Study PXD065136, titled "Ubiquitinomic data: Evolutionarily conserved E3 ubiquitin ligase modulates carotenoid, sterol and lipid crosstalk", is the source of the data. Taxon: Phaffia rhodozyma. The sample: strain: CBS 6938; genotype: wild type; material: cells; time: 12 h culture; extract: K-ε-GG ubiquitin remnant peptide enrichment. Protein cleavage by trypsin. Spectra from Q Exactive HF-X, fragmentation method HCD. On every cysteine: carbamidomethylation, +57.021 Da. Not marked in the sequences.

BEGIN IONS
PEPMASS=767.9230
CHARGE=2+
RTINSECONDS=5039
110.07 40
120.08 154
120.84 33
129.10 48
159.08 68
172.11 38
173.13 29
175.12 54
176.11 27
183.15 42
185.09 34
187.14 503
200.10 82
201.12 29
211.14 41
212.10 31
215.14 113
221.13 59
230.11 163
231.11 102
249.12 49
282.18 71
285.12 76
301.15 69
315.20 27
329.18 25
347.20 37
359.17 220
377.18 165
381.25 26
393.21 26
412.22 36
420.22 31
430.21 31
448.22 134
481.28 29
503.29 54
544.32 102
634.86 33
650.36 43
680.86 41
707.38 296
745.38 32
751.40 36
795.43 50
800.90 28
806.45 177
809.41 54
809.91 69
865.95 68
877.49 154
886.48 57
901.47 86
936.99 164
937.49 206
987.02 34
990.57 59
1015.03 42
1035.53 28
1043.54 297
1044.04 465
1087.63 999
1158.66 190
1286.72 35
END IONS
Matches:
* FTQAPLAVGFGVATR | confident, 99%
PTMs: none; Formula: C71H111N19O19; Calculated mass: 1533.8304 Da; Species: Phaffia rhodozyma
Marked peaks: [(175.12, "y1"), (347.20, "y3"), (503.29, "y5"), (650.36, "y6"), (707.38, "y7"), (806.45, "y8"), (877.49, "y9"), (990.57, "y10"), (1087.63, "y11"), (544.32, "y11++"), (1158.66, "y12"), (1286.72, "y13"), (249.12, "b2"), (377.18, "b3"), (448.22, "b4"), (634.86, "y13-H2O++"), (231.11, "b2-H2O"), (359.17, "b3-H2O"), (430.21, "b4-H2O"), (221.13, "a2"), (420.22, "a4"), (172.11, "internal-QA-CO"), (183.15, "internal-PL-CO"), (200.10, "internal-QA"), (211.14, "internal-PL"), (212.10, "internal-TQ-H2O"), (230.11, "internal-TQ"), (282.18, "internal-APL"), (301.15, "internal-TQA"), (329.18, "internal-GVAT"), (381.25, "internal-PLAV"), (120.08, "Imm-F")]